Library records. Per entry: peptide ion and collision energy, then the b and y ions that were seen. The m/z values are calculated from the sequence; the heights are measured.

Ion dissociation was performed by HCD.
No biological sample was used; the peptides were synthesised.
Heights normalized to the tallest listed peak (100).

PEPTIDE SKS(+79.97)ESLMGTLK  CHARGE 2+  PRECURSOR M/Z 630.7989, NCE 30
{147.113, 26} y1
{216.134, 100} b2
{260.197, 16} y2
{361.245, 4} y3
{383.133, 5} b3
{418.266, 26} y4
{549.307, 21} y5
{587.283, 12} y10++
{662.391, 12} y6
{749.423, 34} y7
{878.465, 38} y8
{1001.401, 6} b9
{1045.464, 48} y9
{1114.485, 6} b10

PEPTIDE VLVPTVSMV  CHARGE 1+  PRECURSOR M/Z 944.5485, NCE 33
{213.160, 88} b2
{249.127, 25} y2
{312.228, 29} b3
{336.159, 15} y3
{409.281, 3} b4
{435.227, 13} y4
{510.329, 26} b5
{536.275, 4} y5
{609.397, 5} b6
{633.328, 100} y6
{696.429, 2} b7
{732.396, 9} y7

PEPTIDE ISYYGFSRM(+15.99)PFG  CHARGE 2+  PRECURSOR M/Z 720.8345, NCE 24
{201.123, 23} b2
{223.108, 6} y2
{320.160, 57} y3
{364.187, 30} b3
{429.202, 1} y7++
{467.196, 9} y4
{487.740, 3} b8++
{527.250, 10} b4
{539.245, 18} y9++
{561.258, 16} b9++
{584.271, 4} b5
{609.784, 4} b10++
{620.776, 42} y10++
{623.297, 14} y5
{664.292, 11} y11++
{683.318, 16} b11++
{710.329, 46} y6
{731.340, 5} b6
{818.372, 2} b7
{857.397, 26} y7
{914.419, 100} y8
{974.473, 12} b8
{1077.482, 51} y9
{1121.508, 38} b9
{1240.546, 16} y10
{1327.578, 17} y11

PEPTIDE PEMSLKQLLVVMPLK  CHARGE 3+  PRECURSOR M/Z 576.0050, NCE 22
{227.103, 40} b2
{464.252, 40} b8++
{488.290, 20} y4
{520.794, 60} b9++
{558.259, 40} b5
{570.328, 100} b10++
{587.359, 80} y5
{686.427, 100} y6
{750.456, 80} y13++
{799.511, 40} y7

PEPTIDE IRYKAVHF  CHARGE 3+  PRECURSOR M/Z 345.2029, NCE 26
{166.086, 51} y1
{270.192, 20} b2
{281.179, 24} b4++
{303.145, 44} y2
{316.698, 12} b5++
{402.214, 17} y3
{433.256, 14} b3
{434.761, 100} b7++
{460.759, 20} y7++
{473.251, 37} y4
{561.351, 16} b4

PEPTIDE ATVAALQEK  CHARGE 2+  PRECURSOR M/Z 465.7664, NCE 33
{147.113, 38} y1
{173.092, 29} b2
{272.160, 5} b3
{276.155, 19} y2
{343.198, 4} b4
{404.214, 18} y3
{414.235, 6} b5
{517.298, 25} y4
{588.335, 50} y5
{659.372, 100} y6
{758.441, 43} y7
{859.488, 3} y8

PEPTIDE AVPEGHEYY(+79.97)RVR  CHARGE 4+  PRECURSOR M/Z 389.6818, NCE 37
{171.113, 45} b2
{175.119, 100} y1
{274.187, 20} y2
{337.163, 11} y4++
{368.166, 17} y7+++
{387.173, 8} y8+++
{418.694, 30} y5++
{483.216, 15} y6++
{551.745, 24} y7++
{580.256, 30} y8++
{644.777, 17} y9++
{673.318, 13} y4
{836.381, 23} y5
{965.424, 20} y6

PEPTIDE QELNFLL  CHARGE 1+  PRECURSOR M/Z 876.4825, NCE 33
{258.108, 100} b2
{371.193, 85} b3
{485.235, 52} b4
{632.304, 35} b5
{745.388, 19} b6

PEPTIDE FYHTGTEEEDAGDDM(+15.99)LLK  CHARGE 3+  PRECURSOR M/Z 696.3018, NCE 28
{147.113, 19} y1
{260.197, 9} y2
{311.139, 2} b2
{373.281, 3} y3
{375.689, 6} y6++
{418.682, 4} b7++
{439.718, 8} y8++
{448.198, 12} b3
{483.204, 13} b8++
{520.316, 3} y4
{547.725, 11} b9++
{549.246, 6} b4
{605.238, 31} b10++
{606.267, 3} b5
{635.343, 16} y5
{640.757, 4} b11++
{707.315, 12} b6
{750.370, 22} y6
{784.295, 3} b14++
{807.392, 100} y7
{836.357, 21} b7
{878.429, 34} y8
{965.400, 30} b8
{993.456, 37} y9
{1094.443, 12} b9
{1122.498, 8} y10
{1209.469, 13} b10

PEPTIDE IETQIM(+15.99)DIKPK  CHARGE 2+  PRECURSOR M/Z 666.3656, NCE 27
{147.113, 5} y1
{243.134, 61} b2
{244.166, 71} y2
{344.182, 11} b3
{372.261, 29} y3
{430.749, 2} y7++
{472.240, 15} b4
{485.345, 19} y4
{494.778, 6} y8++
{545.302, 100} y9++
{585.324, 9} b5
{600.372, 12} y5
{609.824, 30} y10++
{732.360, 3} b6
{747.407, 35} y6
{847.387, 14} b7
{860.491, 33} y7
{960.471, 11} b8
{988.550, 16} y8
{1088.566, 3} b9
{1089.597, 44} y9
{1218.640, 6} y10

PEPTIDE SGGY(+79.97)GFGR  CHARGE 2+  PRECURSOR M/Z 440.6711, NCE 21
{145.061, 30} b2
{175.119, 5} y1
{202.082, 13} b3
{232.140, 18} y2
{340.134, 2} y5++
{368.644, 100} y6++
{379.209, 9} y3
{397.155, 95} y7++
{436.230, 46} y4
{445.112, 22} b4
{502.133, 3} b5
{649.202, 5} b6
{679.260, 25} y5
{736.281, 63} y6
{793.303, 17} y7

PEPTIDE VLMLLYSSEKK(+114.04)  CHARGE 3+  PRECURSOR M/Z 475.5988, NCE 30
{213.160, 79} b2
{261.156, 18} y1
{344.200, 24} b3
{346.682, 1} y5++
{389.251, 26} y2
{428.214, 6} y6++
{457.284, 13} b4
{484.756, 5} y7++
{518.293, 14} y3
{541.298, 2} y8++
{570.368, 5} b5
{605.325, 35} y4
{606.818, 4} y9++
{692.357, 100} y5
{733.432, 2} b6
{855.421, 93} y6
{968.505, 45} y7
{1081.589, 10} y8